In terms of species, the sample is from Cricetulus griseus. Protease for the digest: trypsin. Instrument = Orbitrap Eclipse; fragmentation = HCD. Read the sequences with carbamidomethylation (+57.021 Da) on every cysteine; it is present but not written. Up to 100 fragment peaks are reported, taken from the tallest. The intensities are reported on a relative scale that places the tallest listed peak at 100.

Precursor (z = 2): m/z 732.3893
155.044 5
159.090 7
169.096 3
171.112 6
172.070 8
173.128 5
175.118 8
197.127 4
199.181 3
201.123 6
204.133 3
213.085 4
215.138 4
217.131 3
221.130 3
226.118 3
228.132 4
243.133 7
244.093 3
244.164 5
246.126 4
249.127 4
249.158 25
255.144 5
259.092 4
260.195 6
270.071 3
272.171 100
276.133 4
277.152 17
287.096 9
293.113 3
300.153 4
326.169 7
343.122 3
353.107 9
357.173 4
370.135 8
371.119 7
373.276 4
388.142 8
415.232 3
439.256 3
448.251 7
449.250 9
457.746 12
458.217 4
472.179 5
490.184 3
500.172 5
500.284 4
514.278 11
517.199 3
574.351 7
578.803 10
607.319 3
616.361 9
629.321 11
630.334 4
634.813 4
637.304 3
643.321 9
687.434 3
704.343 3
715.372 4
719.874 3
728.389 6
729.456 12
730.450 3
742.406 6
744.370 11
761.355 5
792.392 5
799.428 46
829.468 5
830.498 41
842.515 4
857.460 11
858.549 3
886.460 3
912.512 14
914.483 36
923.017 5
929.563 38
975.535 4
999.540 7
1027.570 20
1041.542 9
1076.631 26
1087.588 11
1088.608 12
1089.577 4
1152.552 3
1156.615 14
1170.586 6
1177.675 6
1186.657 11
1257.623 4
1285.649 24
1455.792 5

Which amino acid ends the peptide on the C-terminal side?
The residue is lysine (K).

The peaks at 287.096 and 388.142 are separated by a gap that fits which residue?
The gap comes to 101.046. The residue that fits is threonine (T), residue mass 101.048.

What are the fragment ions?
260.20 -> y2, 373.28 -> y3, 616.36 -> y5, 729.46 -> y6, 830.50 -> y7, 929.56 -> y8, 1076.63 -> y9, 1177.68 -> y10, 172.07 -> b2, 287.10 -> b3, 388.14 -> b4, 155.04 -> b2-NH3, 270.07 -> b3-NH3, 370.14 -> b4-H2O, 371.12 -> b4-NH3, 517.20 -> b5-H2O, 357.17 -> internal LNE, 458.22 -> internal TLNE

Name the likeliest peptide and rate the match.
GNDTFVTLNEILK
Reliability: 99%
Probable second peptide in the scan: RPFTQNLGLEELGIELDPR (3+), giving 175.12 -> y1, 272.17 -> y2, 629.32 -> y5, 630.33 -> b5, 742.41 -> y6, 744.37 -> b6, 799.43 -> y7, 857.46 -> b7, 912.51 -> y8, 914.48 -> b8, 1170.59 -> y10, 1285.65 -> b11